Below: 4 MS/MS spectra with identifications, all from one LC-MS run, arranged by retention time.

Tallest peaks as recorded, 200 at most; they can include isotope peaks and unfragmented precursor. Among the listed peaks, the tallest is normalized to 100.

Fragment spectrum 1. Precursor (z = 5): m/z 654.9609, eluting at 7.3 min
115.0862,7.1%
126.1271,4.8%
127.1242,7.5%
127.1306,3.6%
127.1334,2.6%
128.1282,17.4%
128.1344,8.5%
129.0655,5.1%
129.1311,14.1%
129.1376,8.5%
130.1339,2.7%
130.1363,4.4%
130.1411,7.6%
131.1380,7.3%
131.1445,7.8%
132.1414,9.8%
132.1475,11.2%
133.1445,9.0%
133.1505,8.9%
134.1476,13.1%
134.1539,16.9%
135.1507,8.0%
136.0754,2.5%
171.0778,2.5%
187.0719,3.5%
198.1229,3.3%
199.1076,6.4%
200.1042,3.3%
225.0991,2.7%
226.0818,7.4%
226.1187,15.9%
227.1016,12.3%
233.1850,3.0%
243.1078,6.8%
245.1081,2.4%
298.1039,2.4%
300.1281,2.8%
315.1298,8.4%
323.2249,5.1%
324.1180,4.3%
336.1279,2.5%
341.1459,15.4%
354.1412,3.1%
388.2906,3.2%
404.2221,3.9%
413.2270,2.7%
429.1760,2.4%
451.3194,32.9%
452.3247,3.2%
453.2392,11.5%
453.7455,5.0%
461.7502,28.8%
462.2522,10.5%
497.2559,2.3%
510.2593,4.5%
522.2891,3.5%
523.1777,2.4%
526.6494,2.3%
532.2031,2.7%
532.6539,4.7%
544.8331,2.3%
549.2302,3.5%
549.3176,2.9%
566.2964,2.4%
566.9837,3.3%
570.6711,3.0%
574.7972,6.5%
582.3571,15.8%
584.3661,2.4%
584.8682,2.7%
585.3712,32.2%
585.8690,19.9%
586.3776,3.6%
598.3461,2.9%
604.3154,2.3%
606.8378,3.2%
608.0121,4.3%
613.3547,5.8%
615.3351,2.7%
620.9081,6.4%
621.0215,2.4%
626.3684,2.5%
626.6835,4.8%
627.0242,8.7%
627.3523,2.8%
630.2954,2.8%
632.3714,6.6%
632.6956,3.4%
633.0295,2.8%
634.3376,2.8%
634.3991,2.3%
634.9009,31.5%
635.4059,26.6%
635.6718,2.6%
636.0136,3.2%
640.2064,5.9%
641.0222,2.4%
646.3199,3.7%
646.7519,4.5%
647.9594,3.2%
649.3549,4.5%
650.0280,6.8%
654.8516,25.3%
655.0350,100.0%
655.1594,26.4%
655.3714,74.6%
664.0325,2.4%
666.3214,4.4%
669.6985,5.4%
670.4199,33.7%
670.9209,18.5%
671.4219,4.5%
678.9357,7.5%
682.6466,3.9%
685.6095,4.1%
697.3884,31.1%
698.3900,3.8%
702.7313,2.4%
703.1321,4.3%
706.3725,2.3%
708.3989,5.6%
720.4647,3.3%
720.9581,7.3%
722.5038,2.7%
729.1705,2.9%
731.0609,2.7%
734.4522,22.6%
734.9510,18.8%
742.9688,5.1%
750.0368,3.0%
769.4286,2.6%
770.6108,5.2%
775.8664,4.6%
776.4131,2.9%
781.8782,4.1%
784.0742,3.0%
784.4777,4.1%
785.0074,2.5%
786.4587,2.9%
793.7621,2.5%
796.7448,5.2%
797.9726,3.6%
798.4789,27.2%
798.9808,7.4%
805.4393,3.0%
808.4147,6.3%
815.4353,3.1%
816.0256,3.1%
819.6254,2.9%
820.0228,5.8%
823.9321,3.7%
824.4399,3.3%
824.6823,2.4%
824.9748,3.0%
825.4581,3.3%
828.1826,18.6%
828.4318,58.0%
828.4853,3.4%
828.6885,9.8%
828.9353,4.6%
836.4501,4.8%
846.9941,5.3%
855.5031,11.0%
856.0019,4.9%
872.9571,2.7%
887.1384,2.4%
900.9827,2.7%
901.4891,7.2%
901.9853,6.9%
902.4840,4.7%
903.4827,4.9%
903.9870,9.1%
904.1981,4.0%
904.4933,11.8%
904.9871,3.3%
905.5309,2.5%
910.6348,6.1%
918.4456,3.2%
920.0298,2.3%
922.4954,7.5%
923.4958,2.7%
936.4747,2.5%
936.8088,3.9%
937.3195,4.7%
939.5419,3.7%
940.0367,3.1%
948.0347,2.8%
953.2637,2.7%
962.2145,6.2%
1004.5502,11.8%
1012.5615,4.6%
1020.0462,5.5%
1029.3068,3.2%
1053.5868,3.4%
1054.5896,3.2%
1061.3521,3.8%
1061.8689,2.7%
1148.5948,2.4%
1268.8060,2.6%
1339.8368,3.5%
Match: (+304.21)-VLRPQVTAVAQQNQGEVPEPQDMK(+304.21)
Confidence: almost certain, 99%
Monoisotopic mass: 3269.7687 Da
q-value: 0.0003
Matched peaks:
451.3194  y1+
582.3571  y2+
697.3884  y3+
825.4581  y4+
413.2270  y4++
922.4954  y5+
461.7502  y5++
1148.5948  y7+
574.7972  y7++
585.3712  b8++
1268.8060  b9+
634.9009  b9++
1339.8368  b10+
670.4199  b10++
734.4522  b11++
798.4789  b12++
855.5031  b13++
948.0347  b15++
1012.5615  b16++
808.4147  y4-NH3+
404.2221  y4-H2O++
904.4933  y5-H2O+
453.2392  y5-NH3++
566.2964  y7-NH3++
615.3351  y8-H2O++
846.9941  b13-NH3++
939.5419  b15-NH3++
1053.5868  b17-NH3++
187.0719  internal-GE
198.1229  internal-PQ-CO
199.1076  internal-PE-CO
200.1042  internal-AQ
226.1187  internal-PQ
227.1016  internal-PE
243.1078  internal-QN
300.1281  internal-NQG
315.1298  internal-QGE
341.1459  internal-PQD
126.1271  reporter
127.1242  reporter
127.1306  reporter
127.1334  reporter
128.1282  reporter
128.1344  reporter
129.1311  reporter
129.1376  reporter
130.1339  reporter
130.1363  reporter
130.1411  reporter
131.1380  reporter
131.1445  reporter
132.1414  reporter
132.1475  reporter
133.1445  reporter
133.1505  reporter
134.1476  reporter
134.1539  reporter
135.1507  reporter
452.3247  y1+ isotope
453.7455  y5-NH3++ isotope
462.2522  y5++ isotope
585.8690  b8++ isotope
635.4059  b9++ isotope
670.9209  b10++ isotope
671.4219  b10++ 2nd isotope
698.3900  y3+ isotope
734.9510  b11++ isotope
798.9808  b12++ isotope
856.0019  b13++ isotope
923.4958  y5+ isotope
940.0367  b15-NH3++ isotope

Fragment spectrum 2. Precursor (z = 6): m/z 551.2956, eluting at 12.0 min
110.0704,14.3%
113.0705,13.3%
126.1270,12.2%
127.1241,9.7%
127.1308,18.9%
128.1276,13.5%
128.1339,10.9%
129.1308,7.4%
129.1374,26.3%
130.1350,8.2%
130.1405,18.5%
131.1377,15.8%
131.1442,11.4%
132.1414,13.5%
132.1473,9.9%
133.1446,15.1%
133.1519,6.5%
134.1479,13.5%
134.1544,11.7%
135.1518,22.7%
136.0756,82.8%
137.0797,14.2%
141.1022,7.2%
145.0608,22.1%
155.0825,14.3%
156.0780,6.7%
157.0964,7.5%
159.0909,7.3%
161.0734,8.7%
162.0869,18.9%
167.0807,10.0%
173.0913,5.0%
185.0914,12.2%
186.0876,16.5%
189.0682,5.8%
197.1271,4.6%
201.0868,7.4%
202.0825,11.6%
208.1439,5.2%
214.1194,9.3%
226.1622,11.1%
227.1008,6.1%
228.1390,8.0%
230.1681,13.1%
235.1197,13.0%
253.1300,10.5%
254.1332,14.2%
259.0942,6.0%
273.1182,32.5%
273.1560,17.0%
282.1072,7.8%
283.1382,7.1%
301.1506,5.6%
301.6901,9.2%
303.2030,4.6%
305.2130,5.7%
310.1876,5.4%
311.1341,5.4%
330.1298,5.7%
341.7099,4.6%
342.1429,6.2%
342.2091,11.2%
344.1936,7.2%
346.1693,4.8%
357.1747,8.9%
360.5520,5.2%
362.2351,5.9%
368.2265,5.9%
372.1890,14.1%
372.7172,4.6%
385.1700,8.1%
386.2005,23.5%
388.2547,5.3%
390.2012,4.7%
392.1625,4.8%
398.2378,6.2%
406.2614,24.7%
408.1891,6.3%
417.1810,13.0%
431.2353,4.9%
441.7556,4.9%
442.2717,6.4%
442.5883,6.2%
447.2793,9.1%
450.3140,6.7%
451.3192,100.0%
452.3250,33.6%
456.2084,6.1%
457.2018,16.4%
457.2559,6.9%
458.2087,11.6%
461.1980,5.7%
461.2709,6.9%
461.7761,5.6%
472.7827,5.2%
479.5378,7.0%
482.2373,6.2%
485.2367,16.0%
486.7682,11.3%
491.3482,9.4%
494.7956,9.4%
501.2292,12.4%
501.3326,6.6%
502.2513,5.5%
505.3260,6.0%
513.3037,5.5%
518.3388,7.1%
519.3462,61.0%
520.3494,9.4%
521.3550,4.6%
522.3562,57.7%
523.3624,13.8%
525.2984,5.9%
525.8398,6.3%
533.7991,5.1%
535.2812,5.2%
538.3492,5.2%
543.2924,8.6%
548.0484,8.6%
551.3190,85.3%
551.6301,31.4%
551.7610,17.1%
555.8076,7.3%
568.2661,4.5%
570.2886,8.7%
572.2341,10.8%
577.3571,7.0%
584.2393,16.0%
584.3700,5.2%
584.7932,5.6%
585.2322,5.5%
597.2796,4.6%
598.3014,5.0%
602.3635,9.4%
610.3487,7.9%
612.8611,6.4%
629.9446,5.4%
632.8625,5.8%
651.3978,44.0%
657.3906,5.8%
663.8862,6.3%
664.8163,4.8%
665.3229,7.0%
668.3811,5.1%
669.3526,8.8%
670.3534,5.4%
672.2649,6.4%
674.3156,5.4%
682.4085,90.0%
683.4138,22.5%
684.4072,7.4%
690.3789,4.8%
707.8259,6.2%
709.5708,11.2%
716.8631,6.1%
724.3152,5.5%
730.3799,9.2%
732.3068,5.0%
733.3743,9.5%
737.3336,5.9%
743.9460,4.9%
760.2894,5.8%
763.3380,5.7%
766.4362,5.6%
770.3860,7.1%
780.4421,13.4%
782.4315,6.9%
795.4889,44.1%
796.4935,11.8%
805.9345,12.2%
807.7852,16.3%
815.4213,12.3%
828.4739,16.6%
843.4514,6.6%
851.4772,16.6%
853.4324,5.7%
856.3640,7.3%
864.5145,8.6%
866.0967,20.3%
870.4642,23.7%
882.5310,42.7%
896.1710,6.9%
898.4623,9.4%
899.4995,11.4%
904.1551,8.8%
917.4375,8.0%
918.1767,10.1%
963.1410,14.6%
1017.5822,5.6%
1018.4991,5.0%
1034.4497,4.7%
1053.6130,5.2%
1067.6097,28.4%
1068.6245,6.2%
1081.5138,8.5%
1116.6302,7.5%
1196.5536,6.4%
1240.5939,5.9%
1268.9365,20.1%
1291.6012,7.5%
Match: (+304.21)-TIYISGQIGMDPSSGQLVSGGVAEEAK(+304.21)
Confidence: highly likely, 90%
Monoisotopic mass: 3301.7361 Da
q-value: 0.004
Matched peaks:
451.3192  y1+
226.1622  y1++
522.3562  y2+
651.3978  y3+
780.4421  y4+
851.4772  y5+
406.2614  b1+
519.3462  b2+
682.4085  b3+
795.4889  b4+
882.5310  b5+
1067.6097  b7+
505.3260  y2-NH3+
501.3326  b2-H2O+
864.5145  b5-H2O+
491.3482  a2+
145.0608  internal-SG
157.0964  internal-GV
161.0734  internal-GM-CO
167.0807  internal-PS-H2O
173.0913  internal-AE-CO
185.0914  internal-PS
186.0876  internal-GQ
189.0682  internal-GM
201.0868  internal-AE
202.0825  internal-SGG
214.1194  internal-GGV
259.0942  internal-EE
273.1182  internal-SGQ
301.1506  internal-VSGG
330.1298  internal-AEE
357.1747  internal-GVAE
386.2005  internal-ISGQ
398.2378  internal-GQLV
417.1810  internal-IGMD
457.2018  internal-PSSGQ
570.2886  internal-PSSGQL
136.0756  immonium Y
305.2130  intact tag
126.1270  reporter
127.1241  reporter
127.1308  reporter
128.1276  reporter
128.1339  reporter
129.1308  reporter
129.1374  reporter
130.1350  reporter
130.1405  reporter
131.1377  reporter
131.1442  reporter
132.1414  reporter
132.1473  reporter
133.1446  reporter
133.1519  reporter
134.1479  reporter
134.1544  reporter
135.1518  reporter
137.0797  immonium Y isotope
452.3250  y1+ isotope
520.3494  b2+ isotope
521.3550  b2+ 2nd isotope
523.3624  y2+ isotope
683.4138  b3+ isotope
796.4935  b4+ isotope

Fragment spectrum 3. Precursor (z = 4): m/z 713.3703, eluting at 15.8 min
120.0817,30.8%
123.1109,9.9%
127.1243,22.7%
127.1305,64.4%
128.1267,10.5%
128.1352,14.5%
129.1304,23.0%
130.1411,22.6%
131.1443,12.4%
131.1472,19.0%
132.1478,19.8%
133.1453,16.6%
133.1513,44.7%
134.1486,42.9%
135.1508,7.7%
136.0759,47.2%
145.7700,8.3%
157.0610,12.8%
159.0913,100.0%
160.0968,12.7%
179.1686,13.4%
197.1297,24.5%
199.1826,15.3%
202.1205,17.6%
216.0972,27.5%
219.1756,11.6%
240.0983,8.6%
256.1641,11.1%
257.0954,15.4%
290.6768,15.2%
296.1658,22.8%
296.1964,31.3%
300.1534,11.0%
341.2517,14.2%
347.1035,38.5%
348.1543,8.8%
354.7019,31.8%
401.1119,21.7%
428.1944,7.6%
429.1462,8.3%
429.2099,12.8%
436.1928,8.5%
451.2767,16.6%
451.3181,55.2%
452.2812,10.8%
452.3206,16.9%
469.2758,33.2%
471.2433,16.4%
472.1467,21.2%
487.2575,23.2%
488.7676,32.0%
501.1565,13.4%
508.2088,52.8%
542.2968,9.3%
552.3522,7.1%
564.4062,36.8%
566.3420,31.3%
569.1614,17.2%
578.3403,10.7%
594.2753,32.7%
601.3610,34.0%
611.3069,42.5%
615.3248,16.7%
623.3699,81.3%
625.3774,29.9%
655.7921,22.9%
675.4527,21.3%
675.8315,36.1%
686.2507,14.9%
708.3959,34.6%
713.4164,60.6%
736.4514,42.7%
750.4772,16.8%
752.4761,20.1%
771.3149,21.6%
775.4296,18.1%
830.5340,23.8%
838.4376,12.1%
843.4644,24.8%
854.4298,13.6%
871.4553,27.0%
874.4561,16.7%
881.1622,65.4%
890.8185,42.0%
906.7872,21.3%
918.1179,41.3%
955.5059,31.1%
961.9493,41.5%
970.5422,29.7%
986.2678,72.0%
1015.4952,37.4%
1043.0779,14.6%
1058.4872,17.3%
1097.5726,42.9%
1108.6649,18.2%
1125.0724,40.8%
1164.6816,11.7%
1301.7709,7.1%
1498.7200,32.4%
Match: (+304.21)-FQQYVQEC(+57.02)ADILEWIGDK(+304.21)
Confidence: highly likely, 90%
Monoisotopic mass: 2849.4555 Da
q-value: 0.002
Matched peaks:
451.3181  y1+
566.3420  y2+
623.3699  y3+
736.4514  y4+
1164.6816  y7+
708.3959  b3+
871.4553  b4+
970.5422  b5+
854.4298  b4-NH3+
552.3522  a2+
843.4644  a4+
300.1534  internal-ADI
347.1035  internal-C(+57.02)AD
429.2099  internal-LEW
471.2433  internal-DILE
542.2968  internal-ILEW
120.0817  immonium F
136.0759  immonium Y
159.0913  immonium W
127.1243  reporter
127.1305  reporter
128.1267  reporter
128.1352  reporter
129.1304  reporter
130.1411  reporter
131.1443  reporter
131.1472  reporter
132.1478  reporter
133.1453  reporter
133.1513  reporter
134.1486  reporter
135.1508  reporter
160.0968  immonium W isotope
452.3206  y1+ isotope

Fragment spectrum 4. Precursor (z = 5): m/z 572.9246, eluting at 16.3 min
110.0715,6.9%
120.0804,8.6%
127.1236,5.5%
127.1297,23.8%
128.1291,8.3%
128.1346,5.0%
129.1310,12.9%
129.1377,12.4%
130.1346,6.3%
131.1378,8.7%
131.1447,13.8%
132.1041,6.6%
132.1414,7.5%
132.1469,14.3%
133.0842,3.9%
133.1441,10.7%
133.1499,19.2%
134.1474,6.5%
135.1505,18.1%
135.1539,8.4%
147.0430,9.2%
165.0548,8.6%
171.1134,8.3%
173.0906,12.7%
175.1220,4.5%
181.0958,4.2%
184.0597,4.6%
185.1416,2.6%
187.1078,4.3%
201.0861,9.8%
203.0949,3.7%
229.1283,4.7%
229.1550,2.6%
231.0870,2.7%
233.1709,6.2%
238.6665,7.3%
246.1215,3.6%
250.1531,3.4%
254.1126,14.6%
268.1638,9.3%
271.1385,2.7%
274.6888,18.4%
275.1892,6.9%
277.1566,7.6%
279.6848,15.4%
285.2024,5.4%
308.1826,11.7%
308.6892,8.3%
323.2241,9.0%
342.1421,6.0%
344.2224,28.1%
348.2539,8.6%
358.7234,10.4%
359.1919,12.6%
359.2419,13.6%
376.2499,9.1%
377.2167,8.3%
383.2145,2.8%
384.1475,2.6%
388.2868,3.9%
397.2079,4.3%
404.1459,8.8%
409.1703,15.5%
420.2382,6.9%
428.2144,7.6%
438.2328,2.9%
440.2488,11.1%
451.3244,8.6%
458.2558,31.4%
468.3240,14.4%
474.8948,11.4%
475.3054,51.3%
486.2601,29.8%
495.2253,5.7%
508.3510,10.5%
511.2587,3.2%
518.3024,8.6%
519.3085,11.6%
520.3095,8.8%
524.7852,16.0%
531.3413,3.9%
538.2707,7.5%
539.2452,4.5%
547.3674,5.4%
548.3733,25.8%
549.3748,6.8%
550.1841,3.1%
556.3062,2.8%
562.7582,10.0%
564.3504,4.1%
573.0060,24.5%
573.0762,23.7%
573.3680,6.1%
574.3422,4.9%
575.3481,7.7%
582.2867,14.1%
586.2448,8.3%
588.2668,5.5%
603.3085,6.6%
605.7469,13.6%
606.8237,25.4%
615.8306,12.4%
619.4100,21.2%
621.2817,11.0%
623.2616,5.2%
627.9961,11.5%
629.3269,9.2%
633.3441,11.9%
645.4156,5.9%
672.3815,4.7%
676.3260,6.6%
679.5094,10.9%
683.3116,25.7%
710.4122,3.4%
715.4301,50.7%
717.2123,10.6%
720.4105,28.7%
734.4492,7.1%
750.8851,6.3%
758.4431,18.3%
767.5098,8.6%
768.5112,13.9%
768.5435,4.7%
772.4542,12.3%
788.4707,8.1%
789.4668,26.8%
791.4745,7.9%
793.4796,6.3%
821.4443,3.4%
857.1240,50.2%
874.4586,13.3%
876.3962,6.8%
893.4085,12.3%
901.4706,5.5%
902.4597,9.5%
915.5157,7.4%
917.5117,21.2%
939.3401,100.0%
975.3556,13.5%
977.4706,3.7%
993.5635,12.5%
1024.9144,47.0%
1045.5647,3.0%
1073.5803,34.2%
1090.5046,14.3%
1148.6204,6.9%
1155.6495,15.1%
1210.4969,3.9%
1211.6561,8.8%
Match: (+304.21)-DVPVAEEVSALFAGELNPVAPK(+304.21)
Confidence: highly likely, 90%
Monoisotopic mass: 2859.5879 Da
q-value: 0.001
Matched peaks:
451.3244  y1+
548.3733  y2+
274.6888  y2++
619.4100  y3+
1073.5803  y18++
420.2382  b1+
519.3085  b2+
715.4301  b4+
915.5157  b6+
531.3413  y2-NH3+
120.0804  immonium F
127.1236  reporter
127.1297  reporter
128.1291  reporter
128.1346  reporter
129.1310  reporter
129.1377  reporter
130.1346  reporter
131.1378  reporter
131.1447  reporter
132.1414  reporter
132.1469  reporter
133.1441  reporter
133.1499  reporter
134.1474  reporter
135.1505  reporter
135.1539  reporter
275.1892  y2++ isotope
549.3748  y2+ isotope

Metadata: Species: Homo sapiens. Conditions of this sample: run type: fraction series; material: spinal cord tissue; extract: high-pH reversed-phase peptide fraction; fraction: 87. Digestion: trypsin. The instrument in this experiment was Orbitrap Astral; ions were fragmented by HCD.